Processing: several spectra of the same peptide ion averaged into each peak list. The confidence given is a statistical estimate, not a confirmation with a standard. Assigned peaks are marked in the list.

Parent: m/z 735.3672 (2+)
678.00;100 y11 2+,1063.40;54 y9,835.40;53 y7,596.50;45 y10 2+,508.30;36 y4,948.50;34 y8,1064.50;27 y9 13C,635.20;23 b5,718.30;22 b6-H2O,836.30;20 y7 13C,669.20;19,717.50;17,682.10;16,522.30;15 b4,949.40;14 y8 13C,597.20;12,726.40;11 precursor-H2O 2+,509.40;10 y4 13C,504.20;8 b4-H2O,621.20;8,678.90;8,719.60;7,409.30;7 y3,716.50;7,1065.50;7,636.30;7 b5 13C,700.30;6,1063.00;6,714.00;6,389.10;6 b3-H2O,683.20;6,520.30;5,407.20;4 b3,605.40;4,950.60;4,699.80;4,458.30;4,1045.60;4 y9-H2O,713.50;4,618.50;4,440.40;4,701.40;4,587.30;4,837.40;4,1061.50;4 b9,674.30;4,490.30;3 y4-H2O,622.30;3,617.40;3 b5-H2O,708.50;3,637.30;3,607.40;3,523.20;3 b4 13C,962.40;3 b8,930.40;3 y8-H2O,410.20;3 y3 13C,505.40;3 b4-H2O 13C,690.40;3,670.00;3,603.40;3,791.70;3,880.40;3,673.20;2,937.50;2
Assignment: DYKDLTPEVSFR
How sure: high, 99%
Alternative assignments: none close
Mods: none | Chemical formula: C66H100N16O22 | Bonds covered: 7 of 11 | From protein: Anaerobic dimethyl sulfoxide reductase chain B (dmsB, P18776) | Residues: 26-37 | Organism: Escherichia coli | Order not fixed by the main ion series: T6-E8, S10-R12

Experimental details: Taxon: Escherichia coli. Fragmented by CID. Expect fragment mass errors of up to 0.5 m/z.